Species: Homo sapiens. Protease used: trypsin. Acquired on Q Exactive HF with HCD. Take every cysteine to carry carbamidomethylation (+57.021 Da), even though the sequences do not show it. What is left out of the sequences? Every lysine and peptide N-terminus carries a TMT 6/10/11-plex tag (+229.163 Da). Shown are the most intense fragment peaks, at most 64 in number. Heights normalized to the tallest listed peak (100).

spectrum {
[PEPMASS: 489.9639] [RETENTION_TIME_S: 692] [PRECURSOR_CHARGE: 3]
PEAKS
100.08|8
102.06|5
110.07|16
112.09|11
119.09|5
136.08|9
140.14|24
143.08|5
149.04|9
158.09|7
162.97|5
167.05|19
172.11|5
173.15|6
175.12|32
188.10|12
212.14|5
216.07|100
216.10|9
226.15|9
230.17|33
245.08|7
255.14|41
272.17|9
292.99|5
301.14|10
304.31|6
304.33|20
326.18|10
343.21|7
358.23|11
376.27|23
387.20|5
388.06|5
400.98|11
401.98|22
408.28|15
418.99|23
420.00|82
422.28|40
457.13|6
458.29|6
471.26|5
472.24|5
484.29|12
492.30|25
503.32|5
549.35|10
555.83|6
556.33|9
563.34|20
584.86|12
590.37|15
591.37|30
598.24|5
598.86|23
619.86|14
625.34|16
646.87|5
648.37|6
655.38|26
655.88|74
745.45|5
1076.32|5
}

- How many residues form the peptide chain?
  Peptide length = 9 residues.

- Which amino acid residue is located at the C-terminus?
  Arginine, R.

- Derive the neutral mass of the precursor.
  1466.870 Da; that is (m/z − 1.00728) times 3.

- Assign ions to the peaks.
  175.12 y1 +R; 272.17 y2 +P; 343.21 y3 +A; 172.11 y3^2+; 471.26 y4 +Q; 625.34 y6 +PG; 555.83 y8^2+ +QK; 358.23 b1 +Q; 422.28 b3^2+ +QK; 563.34 b6^2+ +PGQ; 598.86 b7^2+ +A; 158.09 y1-17; 255.14 y2-17; 326.18 y3-17; 458.29 a2; 484.29 precursor-17^3+; 112.09 immonium R-17; 230.17 tag ion

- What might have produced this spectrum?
  #1 QQKPGQAPR	confident

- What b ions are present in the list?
  b1, b3, b6 and b7.

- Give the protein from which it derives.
  Immunoglobulin kappa variable 3D-7 (IGKV3D-7, A0A0C4DH55), residues 61 to 69 (not unique: other genes encoding it, 8).

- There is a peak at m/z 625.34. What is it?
  m/z 625.34 is y6: the last 6 residues (PGQAPR), charge 1+.

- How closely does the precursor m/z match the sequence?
  The calculated m/z is 489.9647, so the error is -1.7 ppm.